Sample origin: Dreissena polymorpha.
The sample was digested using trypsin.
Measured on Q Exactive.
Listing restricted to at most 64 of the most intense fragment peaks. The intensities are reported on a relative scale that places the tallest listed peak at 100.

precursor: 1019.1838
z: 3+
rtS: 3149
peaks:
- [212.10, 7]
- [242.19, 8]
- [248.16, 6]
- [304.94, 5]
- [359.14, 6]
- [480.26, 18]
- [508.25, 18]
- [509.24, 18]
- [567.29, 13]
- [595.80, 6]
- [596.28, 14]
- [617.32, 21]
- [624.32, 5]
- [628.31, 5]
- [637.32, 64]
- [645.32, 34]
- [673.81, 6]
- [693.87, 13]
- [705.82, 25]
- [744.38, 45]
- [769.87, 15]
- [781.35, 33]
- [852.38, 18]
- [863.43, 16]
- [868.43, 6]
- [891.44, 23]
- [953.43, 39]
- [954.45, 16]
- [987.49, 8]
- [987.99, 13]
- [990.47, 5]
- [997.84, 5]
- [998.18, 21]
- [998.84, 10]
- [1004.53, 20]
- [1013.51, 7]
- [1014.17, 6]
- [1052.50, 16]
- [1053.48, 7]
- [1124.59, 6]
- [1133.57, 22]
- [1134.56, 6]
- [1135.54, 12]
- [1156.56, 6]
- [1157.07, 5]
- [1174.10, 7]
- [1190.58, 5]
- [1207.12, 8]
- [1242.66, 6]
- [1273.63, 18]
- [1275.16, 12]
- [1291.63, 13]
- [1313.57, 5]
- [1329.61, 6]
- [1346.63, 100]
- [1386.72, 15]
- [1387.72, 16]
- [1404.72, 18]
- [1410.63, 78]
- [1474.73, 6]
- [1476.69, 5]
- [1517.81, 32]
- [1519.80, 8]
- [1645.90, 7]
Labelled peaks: y8 = 852.38; y9 +T = 953.43; y10 +V = 1052.50; y12 +NM[Oxidation] = 1313.57; y13 +P = 1410.63; y13^2+ = 705.82; y14^2+ +K = 769.87; b5 = 508.25; b6 +H = 645.32; b7 +V = 744.38; b8 +F = 891.44; b9 +L = 1004.53; b10 +E = 1133.57; b10^2+ = 567.29; b11 +G = 1190.58; b11^2+ = 595.80; b12 +T = 1291.63; b13 +L = 1404.72; b14 +L = 1517.81; b15 +K = 1645.90; y11-64 = 1135.54; y13-64 = 1346.63; y14-64 = 1474.73; b12-18 = 1273.63; b12-18^2+ = 637.32; b13-18 = 1386.72; b13-18^2+ = 693.87; a5 = 480.26; a6 = 617.32; p-17^3+ = 1013.51; PN internal = 212.10; LK internal = 242.19; b13-18 isotope = 1387.72
Putative peptide: ALADHHVFLEGTLLKPNM[Oxidation]VTSGQSCSRK
ID confidence: 98%
Alternative assignments: none
PTMs: oxidation on M18; Formula: C131H215N39O41S2; Explained intensity: 72%; Bonds covered: 15 of 27; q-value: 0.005; Measured neutral mass: 3054.530 Da